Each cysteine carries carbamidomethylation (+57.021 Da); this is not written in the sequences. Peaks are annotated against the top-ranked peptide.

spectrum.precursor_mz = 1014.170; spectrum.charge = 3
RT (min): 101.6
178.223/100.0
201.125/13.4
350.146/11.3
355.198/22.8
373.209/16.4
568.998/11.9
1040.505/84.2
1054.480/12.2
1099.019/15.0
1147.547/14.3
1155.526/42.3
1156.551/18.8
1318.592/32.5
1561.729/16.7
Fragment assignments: 201.125 int TV, 355.198 b4-H2O, 373.209 b4, 1040.505 y8, 1147.547 y18^2, 1155.526 y9, 1318.592 y10
Ranked matches:
1. SALTVQFVTGSFIEK[GG]YDPTIEDFYR (confidence 0.60)
Neutral mass: 3039.488 Da

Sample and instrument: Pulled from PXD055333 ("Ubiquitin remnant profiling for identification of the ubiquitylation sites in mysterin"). Sample: Homo sapiens. Conditions of this sample: strain: HEK293T; material: cells; genotype: mysterin RING finger and RZ finger mutant (H4014N/H4509A) overexpression; extract: K-ε-GG ubiquitin remnant peptide enrichment. Digestion of the proteins employed trypsin. The fragmentation method was HCD, and the measurements were made on Orbitrap Fusion Lumos.